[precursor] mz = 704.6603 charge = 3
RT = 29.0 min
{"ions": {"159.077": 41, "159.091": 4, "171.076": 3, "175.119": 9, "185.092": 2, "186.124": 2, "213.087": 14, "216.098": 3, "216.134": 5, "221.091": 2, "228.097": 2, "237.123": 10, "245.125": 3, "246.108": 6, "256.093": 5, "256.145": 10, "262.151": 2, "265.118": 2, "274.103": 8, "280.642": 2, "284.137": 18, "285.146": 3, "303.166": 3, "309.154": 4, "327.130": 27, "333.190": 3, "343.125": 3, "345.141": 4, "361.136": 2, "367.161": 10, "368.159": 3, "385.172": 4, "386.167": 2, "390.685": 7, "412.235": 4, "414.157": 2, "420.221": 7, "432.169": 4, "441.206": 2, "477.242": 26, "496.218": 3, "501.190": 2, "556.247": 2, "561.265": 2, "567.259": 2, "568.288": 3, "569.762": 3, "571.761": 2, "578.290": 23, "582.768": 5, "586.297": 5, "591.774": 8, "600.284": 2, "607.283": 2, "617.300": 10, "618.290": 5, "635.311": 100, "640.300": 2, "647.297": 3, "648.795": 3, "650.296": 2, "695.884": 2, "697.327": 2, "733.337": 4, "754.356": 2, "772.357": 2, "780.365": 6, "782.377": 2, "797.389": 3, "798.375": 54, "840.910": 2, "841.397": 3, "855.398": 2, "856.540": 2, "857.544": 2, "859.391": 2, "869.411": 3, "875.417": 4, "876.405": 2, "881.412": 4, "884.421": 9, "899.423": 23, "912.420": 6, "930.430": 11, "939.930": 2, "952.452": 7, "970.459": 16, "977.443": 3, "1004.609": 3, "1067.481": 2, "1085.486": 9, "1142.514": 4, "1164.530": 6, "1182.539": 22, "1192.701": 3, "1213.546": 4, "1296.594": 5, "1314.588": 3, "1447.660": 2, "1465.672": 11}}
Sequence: ASE[Carbamidomethyl]SSKPWPDATYGTGSASR 0.60 or [Carbamidomethyl]-ASESSKPWPDATYGTGSASR 0.30
Fragment matches (top candidate): 635.311 is y7; 798.375 is y8; 159.077 is b2; 327.130 is b3-H2O; 477.242 is y5; 899.423 is y9; 578.290 is y6; 1182.539 is y12; 284.137 is int(PW); 970.459 is y10; 213.087 is int(PD); 930.430 is b8; 1465.672 is y14; 617.300 is y7-H2O; 256.145 is int(PW-CO); 237.123 is int(TY-CO); 884.421 is y17++; 175.119 is y1; 1085.486 is y11; 274.103 is int(SE[Carbamidomethyl]); 591.774 is y12++; 420.221 is y4; 952.452 is y10-H2O; 390.685 is y8-H2O++; 246.108 is int(TGS); 780.365 is y8-H2O; 1164.530 is y12-H2O; 912.420 is b8-H2O; 1296.594 is b12-H2O; 582.768 is y12-H2O++; 256.093 is int(SE[Carbamidomethyl]-H2O); 216.134 is int(SK); 618.290 is y7-NH3; 385.172 is int(PDAT); 432.169 is b4; 412.235 is int(KPW); 345.141 is b3; 1213.546 is b11; 309.154 is y7-H2O++; 733.337 is y14++; 1142.514 is b10; 159.091 is imm(W); 881.412 is y9-H2O; 875.417 is y17-H2O++; 797.389 is y15++; 1314.588 is b12; 216.098 is int(GTG); 648.795 is b12-H2O++; 647.297 is b6; 496.218 is int(PWPD); 977.443 is y18++; 343.125 is int(SE[Carbamidomethyl]S-H2O); 245.125 is y2-NH3; 333.190 is y3; 303.166 is int(SSK); 561.265 is y6-NH3; 840.910 is y16++; 228.097 is int(TGS-H2O); 185.092 is int(PD-CO); 262.151 is y2; 361.136 is int(SE[Carbamidomethyl]S); 567.259 is int(PWPDA); 265.118 is int(TY); 280.642 is y6-H2O++; 221.091 is int(YG); 1067.481 is y11-H2O; 1447.660 is y14-H2O; 571.761 is b10++; 501.190 is b5-H2O; 607.283 is b11++; 441.206 is y9-H2O++

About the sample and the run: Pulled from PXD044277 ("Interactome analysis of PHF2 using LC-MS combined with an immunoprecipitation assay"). Organism(s): Homo sapiens. Experimental condition: strain: HepG2; material: cells; genotype: overexpression of Flag/SBP-tagged PHF2; extract: anti-Flag affinity pull-down; treatment: bait: Flag/SBP-PHF2. Digestion protease: trypsin. Note that the data were acquired on Q Exactive with HCD fragmentation.